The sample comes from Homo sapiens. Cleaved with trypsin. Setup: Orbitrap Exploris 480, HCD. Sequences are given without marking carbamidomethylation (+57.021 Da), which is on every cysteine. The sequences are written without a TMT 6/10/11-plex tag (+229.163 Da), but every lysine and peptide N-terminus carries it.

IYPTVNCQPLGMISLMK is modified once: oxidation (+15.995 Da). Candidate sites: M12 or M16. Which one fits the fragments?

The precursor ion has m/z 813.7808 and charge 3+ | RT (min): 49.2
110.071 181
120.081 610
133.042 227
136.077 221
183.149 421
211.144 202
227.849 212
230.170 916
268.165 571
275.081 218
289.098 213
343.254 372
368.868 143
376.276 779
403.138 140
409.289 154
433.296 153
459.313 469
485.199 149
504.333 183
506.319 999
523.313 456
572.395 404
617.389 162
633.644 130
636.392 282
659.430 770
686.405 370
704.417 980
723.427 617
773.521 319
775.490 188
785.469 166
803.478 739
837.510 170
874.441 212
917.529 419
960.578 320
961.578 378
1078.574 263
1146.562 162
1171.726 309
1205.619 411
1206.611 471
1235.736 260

Localized to M16: IYPTVNCQPLGMISLM[Oxidation]K. When tested against y2 at 523.313, y3 at 636.392 and y4 at 723.427, the placement at M16 holds and the placement at M12 does not.

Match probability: 0.99
Peaks accounted for: imm. C(cam) = 133.042, imm. Y = 136.077, int. PL-CO = 183.149, int. PL = 211.144, cleaved tag = 230.170, int. PLG = 268.165, int. NC = 275.081, int. CQ = 289.098, b1 = 343.254, y1 = 376.276, int. NCQ = 403.138, y2-CH4SO = 459.313, b2 = 506.319, y2 = 523.313, y3-CH4SO = 572.395, y3 = 636.392, y4-CH4SO = 659.430, b4-H2O = 686.405, b4 = 704.417, y4 = 723.427, a5 = 775.490, b5-H2O = 785.469, b5 = 803.478, b6 = 917.529, y7-CH4SO = 960.578, y7-CH4SO isotope = 961.578, b8 = 1205.619